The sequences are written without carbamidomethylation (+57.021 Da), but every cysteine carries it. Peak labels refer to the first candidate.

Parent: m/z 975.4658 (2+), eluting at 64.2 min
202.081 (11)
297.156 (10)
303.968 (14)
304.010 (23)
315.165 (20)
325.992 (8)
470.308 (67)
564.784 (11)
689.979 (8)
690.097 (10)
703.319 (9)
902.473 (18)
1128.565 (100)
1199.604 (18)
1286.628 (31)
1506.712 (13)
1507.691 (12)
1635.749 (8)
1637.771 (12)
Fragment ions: y4 at 470.308 | y8 at 902.473 | y10 +PE at 1128.565 | y10++ at 564.784 | y11 +A at 1199.604 | y12 +S at 1286.628 | y14 +GY at 1506.712 | y15 +E at 1635.749 | b2 +NS at 202.081 | b3 +I at 315.165 | b3-H2O at 297.156
Proposed peptides:
- NSIEGYSAPEGPYDPVVR [90%]
Modifications: none; Formula: C86H128N22O30; Error: +0.2 ppm; Cleavages seen: 8 of 17; From protein: 5,6-dihydroxyindole-2-carboxylic acid oxidase isoform X1 (tyrp1a, A0AC58G2C5); Species: Danio rerio; Observed mass: 1948.917 Da; Residues whose order the peaks leave open: N1-S2, G5-Y6, P9-E10, G11-D14, P15-R18

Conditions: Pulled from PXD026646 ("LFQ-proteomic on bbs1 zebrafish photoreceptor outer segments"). Origin (species): Danio rerio. Sample conditions: material: photoreceptor outer segments (retina); genotype: bbs1 knockout; time: adult, 5 months; extract: sucrose gradient enriched outer segments. Digestion enzyme: trypsin. Spectra were acquired by HCD fragmentation; the instrument was Q Exactive HF.